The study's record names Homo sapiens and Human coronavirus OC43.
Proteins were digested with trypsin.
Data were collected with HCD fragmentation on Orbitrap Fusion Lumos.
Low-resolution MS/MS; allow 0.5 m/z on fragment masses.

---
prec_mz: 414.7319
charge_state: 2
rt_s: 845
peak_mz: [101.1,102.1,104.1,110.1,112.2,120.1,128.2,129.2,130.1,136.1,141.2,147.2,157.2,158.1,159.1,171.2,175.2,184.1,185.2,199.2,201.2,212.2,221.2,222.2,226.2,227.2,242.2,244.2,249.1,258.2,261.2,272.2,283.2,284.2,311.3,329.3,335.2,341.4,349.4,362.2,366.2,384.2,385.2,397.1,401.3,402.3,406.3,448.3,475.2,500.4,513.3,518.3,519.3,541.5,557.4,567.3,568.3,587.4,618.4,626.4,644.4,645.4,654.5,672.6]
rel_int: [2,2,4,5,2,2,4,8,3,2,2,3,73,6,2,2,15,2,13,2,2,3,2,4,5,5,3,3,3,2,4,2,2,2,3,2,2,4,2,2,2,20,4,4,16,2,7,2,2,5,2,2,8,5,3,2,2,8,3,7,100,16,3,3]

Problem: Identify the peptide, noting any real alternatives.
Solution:
* AIGSVPER (confidence 99%)

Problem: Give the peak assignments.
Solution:
a2 157.2
y1 175.2
b2 185.2
b3 242.2
b4-H2O 311.3
y3-NH3 384.2
y3-NH3 isotope 385.2
y3 401.3
y3 isotope 402.3
y4 500.4
y5 587.4
y6 644.4
y6 isotope 645.4
b7 654.5

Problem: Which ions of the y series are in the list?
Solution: y1, y3, y4, y5 and y6.

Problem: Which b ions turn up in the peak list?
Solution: b2, b3 and b7.